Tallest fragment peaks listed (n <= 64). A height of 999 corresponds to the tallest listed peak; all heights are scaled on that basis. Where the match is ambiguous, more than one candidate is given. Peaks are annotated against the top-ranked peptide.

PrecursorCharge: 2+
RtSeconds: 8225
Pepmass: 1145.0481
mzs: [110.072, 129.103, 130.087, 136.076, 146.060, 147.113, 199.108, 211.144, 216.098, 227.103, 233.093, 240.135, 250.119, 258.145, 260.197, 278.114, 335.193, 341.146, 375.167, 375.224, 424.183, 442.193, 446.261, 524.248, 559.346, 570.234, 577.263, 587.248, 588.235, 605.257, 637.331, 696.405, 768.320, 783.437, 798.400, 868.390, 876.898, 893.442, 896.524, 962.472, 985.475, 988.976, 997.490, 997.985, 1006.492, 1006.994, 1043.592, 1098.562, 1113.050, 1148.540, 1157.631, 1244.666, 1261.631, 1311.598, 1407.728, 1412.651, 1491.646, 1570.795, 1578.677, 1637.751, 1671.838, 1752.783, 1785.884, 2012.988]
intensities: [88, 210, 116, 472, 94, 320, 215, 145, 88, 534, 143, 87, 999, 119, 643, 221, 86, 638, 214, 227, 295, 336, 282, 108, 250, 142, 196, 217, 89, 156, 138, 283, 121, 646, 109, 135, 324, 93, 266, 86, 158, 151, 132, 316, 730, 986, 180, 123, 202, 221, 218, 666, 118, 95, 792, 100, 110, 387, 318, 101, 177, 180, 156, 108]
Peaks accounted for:
y1 147.113
y2 260.197
y3 375.224
y4 446.261
y5 559.346
y6 696.405
y7 783.437
y8 896.524
y9 1043.592
y10 1157.631
y11 1244.666
y12 1407.728
y13 1570.795
y14 1671.838
y15 1785.884
y15(2+) 893.442
y17(2+) 1006.492
b2 278.114
b3 375.167
y1-H2O 129.103
y1-NH3 130.087
y17-H2O(2+) 997.490
y17-NH3(2+) 997.985
a2 250.119
int(PE-CO) 199.108
int(NT) 216.098
int(PE) 227.103
int(PEN) 341.146
int(PENT) 442.193
int(PENTY) 605.257
int(PENTYY) 768.320
imm H 110.072
imm Y 136.076
y17(2+) 13C 1006.994
Best hit: NYPENTYYSNFISHLAN[+0.9840]IK [secure, 99%]
Modified residues: deamidation on N17
Chemical formula: C105H149N25O33
Matched intensity: 73%
Protein: Carbonic anhydrase 6 (CA6, P23280)
Protein positions: 170-188
Precursor neutral mass: 2288.082 Da
Stretches of unproven order: N1-Y2

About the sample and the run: Organism(s): Homo sapiens. Experimental condition: material: stimulated saliva; extract: LysC and trypsin digest; method: nano-LC C18 reversed phase, Q Exactive HF, top12 DDA HCD. Digestion: trypsin. Fragmentation used: HCD.